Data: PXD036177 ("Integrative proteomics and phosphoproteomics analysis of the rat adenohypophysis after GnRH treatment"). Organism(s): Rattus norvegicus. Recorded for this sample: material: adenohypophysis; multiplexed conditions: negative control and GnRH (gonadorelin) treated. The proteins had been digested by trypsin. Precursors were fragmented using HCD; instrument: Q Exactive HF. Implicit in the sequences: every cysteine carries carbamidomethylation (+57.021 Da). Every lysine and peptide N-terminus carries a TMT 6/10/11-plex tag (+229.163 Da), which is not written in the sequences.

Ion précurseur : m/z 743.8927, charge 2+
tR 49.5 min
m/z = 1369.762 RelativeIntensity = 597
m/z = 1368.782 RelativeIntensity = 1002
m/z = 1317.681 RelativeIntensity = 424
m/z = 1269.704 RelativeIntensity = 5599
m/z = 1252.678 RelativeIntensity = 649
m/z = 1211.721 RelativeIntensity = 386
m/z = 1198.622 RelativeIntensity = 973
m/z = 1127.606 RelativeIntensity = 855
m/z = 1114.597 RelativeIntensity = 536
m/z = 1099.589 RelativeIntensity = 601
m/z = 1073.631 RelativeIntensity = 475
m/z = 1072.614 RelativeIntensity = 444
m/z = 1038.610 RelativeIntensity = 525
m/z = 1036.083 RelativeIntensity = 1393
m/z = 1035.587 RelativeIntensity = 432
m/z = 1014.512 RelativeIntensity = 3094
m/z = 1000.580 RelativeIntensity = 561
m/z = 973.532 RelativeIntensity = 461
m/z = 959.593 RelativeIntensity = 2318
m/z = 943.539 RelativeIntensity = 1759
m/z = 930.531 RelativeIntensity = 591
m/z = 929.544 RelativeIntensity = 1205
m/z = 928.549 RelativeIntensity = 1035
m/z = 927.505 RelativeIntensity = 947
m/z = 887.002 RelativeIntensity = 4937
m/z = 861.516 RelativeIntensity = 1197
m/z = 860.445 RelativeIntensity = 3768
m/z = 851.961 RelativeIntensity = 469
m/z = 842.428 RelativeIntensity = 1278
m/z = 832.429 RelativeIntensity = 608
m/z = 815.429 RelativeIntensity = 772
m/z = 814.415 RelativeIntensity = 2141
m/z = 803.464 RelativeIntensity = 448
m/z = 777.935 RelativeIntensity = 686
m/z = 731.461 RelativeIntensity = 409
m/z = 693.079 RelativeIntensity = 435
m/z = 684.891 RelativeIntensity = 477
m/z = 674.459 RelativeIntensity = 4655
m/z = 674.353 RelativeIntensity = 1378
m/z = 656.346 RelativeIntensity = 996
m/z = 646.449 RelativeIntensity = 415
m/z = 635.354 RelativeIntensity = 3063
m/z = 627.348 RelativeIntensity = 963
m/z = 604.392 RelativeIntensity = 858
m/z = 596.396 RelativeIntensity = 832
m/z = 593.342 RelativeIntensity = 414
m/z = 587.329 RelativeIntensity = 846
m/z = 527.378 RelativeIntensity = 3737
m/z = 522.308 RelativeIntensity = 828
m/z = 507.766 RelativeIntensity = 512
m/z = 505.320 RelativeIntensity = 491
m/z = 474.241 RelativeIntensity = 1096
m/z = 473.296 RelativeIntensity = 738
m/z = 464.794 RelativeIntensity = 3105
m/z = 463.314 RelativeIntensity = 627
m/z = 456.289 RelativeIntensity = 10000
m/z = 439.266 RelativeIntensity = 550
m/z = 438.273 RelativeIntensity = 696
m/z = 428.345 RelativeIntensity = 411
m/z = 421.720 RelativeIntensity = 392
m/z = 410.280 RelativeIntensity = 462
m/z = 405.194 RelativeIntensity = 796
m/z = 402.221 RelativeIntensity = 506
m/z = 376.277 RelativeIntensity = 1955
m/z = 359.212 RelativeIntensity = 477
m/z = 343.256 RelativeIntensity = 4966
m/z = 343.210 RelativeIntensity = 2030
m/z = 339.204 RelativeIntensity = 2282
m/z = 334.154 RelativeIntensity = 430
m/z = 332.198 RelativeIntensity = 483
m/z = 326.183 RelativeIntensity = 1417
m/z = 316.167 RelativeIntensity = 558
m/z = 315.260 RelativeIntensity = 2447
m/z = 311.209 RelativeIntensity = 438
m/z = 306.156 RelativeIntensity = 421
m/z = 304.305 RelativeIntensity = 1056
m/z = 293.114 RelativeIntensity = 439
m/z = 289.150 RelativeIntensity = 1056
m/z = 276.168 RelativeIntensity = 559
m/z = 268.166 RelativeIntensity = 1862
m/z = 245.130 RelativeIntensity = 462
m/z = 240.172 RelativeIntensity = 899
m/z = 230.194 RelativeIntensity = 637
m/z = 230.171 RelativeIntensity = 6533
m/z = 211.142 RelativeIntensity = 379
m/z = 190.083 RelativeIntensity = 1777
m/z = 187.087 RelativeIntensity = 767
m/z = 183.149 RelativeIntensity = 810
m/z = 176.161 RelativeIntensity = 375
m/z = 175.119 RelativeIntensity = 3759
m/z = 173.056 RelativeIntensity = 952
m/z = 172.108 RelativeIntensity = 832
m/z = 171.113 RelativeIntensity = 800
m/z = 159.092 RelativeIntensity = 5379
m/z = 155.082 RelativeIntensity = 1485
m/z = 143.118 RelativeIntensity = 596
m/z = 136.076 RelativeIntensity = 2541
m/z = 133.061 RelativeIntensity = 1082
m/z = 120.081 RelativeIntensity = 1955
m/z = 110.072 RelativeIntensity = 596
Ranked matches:
* EDLSWPGLAVGN: 0.99
Modifications: only the fixed ones
Calculated monoisotopic mass: 1485.7666 Da
Explained intensity: 23%
Bond coverage: 10 of 11
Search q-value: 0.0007
Protein match: Renin receptor (Atp6ap2, Q6AXS4)
Residues: 57-68
Neutral mass: 1485.771 Da
Peptide ends: one end was not made by the enzyme
Fragment annotation: 230.171: whole tag, 159.092: imm(W), 860.445: b5, 1014.512: b7, 190.083: y2, 674.353: b4, 842.428: b5-H2O, 474.241: b2, 133.061: y1, 289.150: y3, 656.346: b4-H2O, 1198.622: b9, 627.348: y7, 173.056: y2-NH3, 1127.606: b8, 587.329: b3, 359.212: b1